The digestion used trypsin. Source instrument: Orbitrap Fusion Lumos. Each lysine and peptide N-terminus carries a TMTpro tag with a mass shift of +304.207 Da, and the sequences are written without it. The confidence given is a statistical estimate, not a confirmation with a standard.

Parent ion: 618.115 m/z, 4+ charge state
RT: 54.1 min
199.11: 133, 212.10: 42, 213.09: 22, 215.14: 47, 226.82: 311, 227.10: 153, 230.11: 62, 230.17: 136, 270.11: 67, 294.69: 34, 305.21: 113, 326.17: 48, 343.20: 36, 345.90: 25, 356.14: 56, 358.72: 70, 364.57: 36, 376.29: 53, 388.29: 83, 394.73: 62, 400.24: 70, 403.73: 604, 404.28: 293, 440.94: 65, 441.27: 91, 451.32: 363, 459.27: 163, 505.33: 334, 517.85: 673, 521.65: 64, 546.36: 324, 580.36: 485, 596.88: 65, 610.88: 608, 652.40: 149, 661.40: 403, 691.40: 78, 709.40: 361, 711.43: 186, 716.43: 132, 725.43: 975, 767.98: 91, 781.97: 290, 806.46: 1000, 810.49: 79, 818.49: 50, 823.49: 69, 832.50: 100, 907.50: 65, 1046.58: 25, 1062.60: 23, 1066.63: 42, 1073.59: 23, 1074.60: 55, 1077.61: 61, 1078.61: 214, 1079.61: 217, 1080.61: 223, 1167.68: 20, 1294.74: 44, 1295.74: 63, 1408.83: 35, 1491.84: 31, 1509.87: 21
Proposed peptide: VTPKGETQLTPEEK
Reliability: 0.99
Modified residues: only the fixed ones
Chemical formula: C91[13C]21H188N20[15N]6O34
Theoretical neutral mass: 2468.4308 Da
Matched intensity: 74%
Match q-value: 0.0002
Measured neutral mass: 2468.431 Da
Fragment annotation: y1 451.32, y2 580.36, y3 709.40, y4 806.46, y4++ 403.73, y5 907.50, b1 404.28, b2 505.33, b4++ 517.85, b5++ 546.36, b6++ 610.88, b7++ 661.40, b8++ 725.43, b9++ 781.97, b10++ 832.50, y3-H2O 691.40, y4-H2O++ 394.73, b7-H2O++ 652.40, b8-H2O++ 716.43, b10-H2O++ 823.49, a1 376.29, int(TP) 199.11, int(TQ-H2O) 212.10, int(LT) 215.14, int(PE) 227.10, int(TQ) 230.11, int(TQL) 343.20, int(PEE) 356.14, tag ion 305.21